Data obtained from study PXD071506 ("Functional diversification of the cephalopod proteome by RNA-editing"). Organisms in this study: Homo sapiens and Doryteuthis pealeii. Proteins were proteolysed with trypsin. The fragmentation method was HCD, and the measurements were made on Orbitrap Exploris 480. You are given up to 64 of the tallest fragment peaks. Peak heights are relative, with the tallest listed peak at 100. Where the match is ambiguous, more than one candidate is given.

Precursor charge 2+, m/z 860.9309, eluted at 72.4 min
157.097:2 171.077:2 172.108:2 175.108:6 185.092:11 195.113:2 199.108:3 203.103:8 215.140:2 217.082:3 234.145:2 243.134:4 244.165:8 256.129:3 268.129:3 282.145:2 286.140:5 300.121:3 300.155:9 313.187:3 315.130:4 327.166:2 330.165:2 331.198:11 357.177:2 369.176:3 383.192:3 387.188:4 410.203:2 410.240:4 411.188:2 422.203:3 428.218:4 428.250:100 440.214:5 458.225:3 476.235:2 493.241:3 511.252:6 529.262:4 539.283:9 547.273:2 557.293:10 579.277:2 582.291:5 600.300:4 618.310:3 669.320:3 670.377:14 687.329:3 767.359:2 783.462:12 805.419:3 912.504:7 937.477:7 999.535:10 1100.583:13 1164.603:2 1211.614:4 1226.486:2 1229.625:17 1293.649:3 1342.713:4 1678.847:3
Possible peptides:
1. QADIENLGPVNYYPK (prob. 0.90)
Chemical formula: C78H117N19O25; Monoisotopic mass: 1719.8468 Da; Mass error: +0.3 ppm; Matched intensity: 9%; Protein: Na+/K+ ATPase beta subunit (A4LAB0); Location: 224-238; Observed mass: 1719.847 Da; Order not fixed by the main ion series: Q1-D3, N6-L7, G8-Y13, P14-K15
Assigned peaks: {"172.108": "a2", "244.165": "y2", "315.130": "b3", "410.203": "b4-H2O", "411.188": "b4-NH3", "428.218": "b4", "767.359": "b7-NH3", "937.477": "y8", "1164.603": "y10", "1293.649": "y11"}